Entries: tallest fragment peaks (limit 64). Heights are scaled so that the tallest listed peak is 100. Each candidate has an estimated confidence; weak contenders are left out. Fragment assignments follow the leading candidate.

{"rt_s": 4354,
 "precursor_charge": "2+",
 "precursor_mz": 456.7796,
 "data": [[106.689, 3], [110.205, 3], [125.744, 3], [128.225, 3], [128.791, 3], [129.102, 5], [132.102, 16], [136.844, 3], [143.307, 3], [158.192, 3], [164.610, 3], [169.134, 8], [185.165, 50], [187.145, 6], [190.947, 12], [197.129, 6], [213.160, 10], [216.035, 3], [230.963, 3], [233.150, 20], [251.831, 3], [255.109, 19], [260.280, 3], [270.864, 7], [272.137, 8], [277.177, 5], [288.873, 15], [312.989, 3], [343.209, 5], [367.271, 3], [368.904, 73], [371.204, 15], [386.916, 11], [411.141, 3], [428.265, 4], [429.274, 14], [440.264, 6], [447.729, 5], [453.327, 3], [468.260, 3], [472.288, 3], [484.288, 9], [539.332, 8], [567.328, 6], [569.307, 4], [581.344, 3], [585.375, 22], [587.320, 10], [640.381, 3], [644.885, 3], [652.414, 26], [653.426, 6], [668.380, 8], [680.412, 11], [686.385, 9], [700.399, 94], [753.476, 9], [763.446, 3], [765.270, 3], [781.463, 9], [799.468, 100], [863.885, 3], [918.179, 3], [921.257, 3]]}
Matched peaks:
y1 +L 132.102
y2 +T 233.150
y4 +PV 429.274
y5 +R 585.375
y6 +D 700.399
y7 +V 799.468
b2 +IV 213.160
b4 +DR 484.288
b5 +P 581.344
b6 +V 680.412
b7 +T 781.463
b7-H2O 763.446
a2 185.165
a6 652.414
int. PV-CO 169.134
int. PV 197.129
int. DR 272.137
int. VDR 371.204
int. VDRP 468.260
Peptide call: IVDRPVTL
ID confidence: confident
PTMs: none
Error: +0.7 ppm
Intensity explained: 59%
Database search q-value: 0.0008
Measured neutral mass: 911.545 Da
Stretches of unproven order: none

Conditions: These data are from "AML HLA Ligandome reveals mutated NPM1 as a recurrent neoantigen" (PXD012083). Material from Homo sapiens was analysed. Conditions of this sample: material: peripheral blood mononuclear cells; clinical group: acute myeloid leukemia; extract: HLA-bound peptides (immunoprecipitation). The analysis was done without digesting the sample with a protease. Frag. method: HCD.